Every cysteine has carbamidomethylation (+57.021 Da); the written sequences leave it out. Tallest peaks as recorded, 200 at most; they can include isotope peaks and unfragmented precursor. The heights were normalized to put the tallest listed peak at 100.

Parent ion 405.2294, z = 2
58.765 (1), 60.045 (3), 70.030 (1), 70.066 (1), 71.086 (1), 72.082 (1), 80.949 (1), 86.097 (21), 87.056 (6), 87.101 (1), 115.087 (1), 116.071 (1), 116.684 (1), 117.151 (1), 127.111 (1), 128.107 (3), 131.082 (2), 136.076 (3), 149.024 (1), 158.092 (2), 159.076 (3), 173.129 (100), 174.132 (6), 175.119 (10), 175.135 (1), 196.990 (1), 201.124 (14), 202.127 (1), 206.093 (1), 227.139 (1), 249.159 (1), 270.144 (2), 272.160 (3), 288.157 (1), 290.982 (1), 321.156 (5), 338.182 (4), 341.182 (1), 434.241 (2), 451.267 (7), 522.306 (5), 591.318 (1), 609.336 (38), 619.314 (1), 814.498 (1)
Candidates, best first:
1. SLSALYR (prob. 99%)
Modified residues: none; Chemical formula: C36H60N10O11; Calculated mass: 808.4443 Da; Error: -0.1 ppm; Share of listed intensity explained: 92%; Observed mass: 808.444 Da; Order taken from the database: S1-L2
Fragment matches: a1 (60.045); Imm-L/I (86.097); Imm-L/I 13C (87.101); SA-28 internal (131.082); Imm-Y (136.076); y1-17 (158.092); SA internal (159.076); a2 (173.129); a2 13C (174.132); y1 (175.119); a2 13C2 (175.135); b2 (201.124); b2 13C (202.127); b3-18 (270.144); LSA internal (272.160); b3 (288.157); y2-17 (321.156); y2 (338.182); b4-18 (341.182); y3-17 (434.241); y3 (451.267); y4 (522.306); y5 (609.336)

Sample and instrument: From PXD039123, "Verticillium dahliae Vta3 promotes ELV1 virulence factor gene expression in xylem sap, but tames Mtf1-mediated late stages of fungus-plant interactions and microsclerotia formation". Organism(s): Verticillium dahliae JR2. Mycelium grown 5 days in potato dextrose medium; protein extraction, GFP-Trap agarose pull-down, chloroform-methanol extraction, trypsin digest with RapiGest, StageTip cleanup; nanoLC-MS/MS on Q Exactive HF (HCD), MaxQuant/Perseus label-free analysis. The sample: strain: JR2; material: mycelium; medium: potato dextrose medium; time: 5 days growth; extract: GFP-Trap pull-down eluate. The proteins were cleaved with trypsin. The data come from Q Exactive HF. Where isotope peaks gave a fragment's charge, it was converted to its singly charged m/z.